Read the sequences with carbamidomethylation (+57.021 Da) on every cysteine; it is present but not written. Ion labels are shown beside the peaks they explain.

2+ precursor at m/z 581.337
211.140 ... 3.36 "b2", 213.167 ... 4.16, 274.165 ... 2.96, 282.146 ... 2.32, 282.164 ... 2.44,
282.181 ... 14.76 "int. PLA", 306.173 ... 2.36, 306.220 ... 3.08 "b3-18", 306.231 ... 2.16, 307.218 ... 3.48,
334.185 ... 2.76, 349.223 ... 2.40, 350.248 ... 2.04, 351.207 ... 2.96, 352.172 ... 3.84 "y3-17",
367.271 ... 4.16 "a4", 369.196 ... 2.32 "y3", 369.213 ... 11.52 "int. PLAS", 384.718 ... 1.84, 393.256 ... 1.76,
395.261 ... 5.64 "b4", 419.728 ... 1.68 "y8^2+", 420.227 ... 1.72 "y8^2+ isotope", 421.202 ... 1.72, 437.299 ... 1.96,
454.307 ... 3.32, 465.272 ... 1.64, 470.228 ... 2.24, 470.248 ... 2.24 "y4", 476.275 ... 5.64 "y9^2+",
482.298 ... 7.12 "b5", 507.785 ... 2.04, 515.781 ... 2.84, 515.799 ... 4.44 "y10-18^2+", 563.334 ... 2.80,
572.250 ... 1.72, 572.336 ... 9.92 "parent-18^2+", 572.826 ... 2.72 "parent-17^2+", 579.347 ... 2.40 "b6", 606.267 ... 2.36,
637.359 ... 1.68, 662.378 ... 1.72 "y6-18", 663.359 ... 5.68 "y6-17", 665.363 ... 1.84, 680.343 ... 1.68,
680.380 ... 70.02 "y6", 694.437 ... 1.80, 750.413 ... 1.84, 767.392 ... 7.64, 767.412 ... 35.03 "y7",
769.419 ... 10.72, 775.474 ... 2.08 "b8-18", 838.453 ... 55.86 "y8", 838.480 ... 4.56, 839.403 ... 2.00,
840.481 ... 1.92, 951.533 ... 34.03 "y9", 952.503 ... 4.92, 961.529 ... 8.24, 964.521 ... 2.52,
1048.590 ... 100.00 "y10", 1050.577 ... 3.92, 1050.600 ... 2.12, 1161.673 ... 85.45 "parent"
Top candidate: LPLASPLTHGR
Estimated confidence: very strong
Alternative assignments: none in contention
Monoisotopic mass: 1160.6666 Da | Matched intensity: 81% | From protein: Chromosome replication regulator protein HdaA (hdaA, A0A0H3C884) | Neutral mass: 1160.659 Da

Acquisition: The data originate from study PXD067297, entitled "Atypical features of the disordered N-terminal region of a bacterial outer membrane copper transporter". Sample species: Caulobacter vibrioides NA1000. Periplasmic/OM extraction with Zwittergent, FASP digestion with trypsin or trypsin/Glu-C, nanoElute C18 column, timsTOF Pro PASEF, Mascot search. The peptides result from digestion with trypsin. The measurements were made on timsTOF Pro.